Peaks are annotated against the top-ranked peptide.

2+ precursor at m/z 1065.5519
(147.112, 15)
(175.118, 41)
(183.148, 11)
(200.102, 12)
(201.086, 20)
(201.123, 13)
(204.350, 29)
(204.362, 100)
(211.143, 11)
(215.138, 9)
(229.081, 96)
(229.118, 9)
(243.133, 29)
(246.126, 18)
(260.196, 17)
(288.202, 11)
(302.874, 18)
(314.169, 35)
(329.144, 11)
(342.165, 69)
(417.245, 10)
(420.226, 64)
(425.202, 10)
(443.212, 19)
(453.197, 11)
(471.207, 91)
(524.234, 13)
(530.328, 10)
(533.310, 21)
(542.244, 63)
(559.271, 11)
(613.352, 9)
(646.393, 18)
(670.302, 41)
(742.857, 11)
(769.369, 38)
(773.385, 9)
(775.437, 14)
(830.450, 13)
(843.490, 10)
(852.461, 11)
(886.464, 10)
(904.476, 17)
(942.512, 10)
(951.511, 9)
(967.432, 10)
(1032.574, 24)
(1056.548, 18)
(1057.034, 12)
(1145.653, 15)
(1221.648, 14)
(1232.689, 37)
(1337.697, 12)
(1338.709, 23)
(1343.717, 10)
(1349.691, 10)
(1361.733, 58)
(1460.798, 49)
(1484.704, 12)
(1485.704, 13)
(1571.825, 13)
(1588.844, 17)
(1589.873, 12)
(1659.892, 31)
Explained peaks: 229.081 = b2 | 471.207 = b4 | 342.165 = b3 | 420.226 = y3 | 542.244 = b5 | 1361.733 = y11 | 1460.798 = y12 | 670.302 = b6 | 769.369 = b7 | 1232.689 = y10 | 314.169 = a3 | 1659.892 = y14 | 243.133 = int(LE) | 1032.574 = y8 | 533.310 = y4 | 201.086 = a2 | 443.212 = a4 | 1056.548 = p-H2O^2 | 646.393 = y5 | 904.476 = y7 | 260.196 = y2 | 1588.844 = y13 | 147.112 = y1 | 1145.653 = y9 | 775.437 = y6 | 830.450 = y14^2 | 1485.704 = b13+i | 201.123 = int(SL) | 524.234 = b5-H2O | 1571.825 = y13-NH3 | 1484.704 = b13 | 1057.034 = p-NH3^2 | 200.102 = int(AQ) | 742.857 = b13^2 | 329.144 = int(EAQ) | 453.197 = b4-H2O | 942.512 = y16-H2O^2 | 886.464 = y7-H2O | 1343.717 = y11-H2O | 967.432 = b9-H2O | 951.511 = y16^2 | 229.118 = int(DL) | 215.138 = int(LE-CO)
Possible sequences:
#1 (ac)-ADLEAQVESLKEELLC(cam)LK - 90%
Formula: C92H156N22O33S; Calculated monoisotopic mass: 2129.0926 Da; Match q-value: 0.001

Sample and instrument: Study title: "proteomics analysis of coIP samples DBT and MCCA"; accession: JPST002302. The biological source of the sample is Mus musculus. Conditions of this sample: genotype: wild type; treatment: anti-MCCA antibody pull-down. Digested with trypsin. Note that the data were acquired on Q Exactive with HCD fragmentation.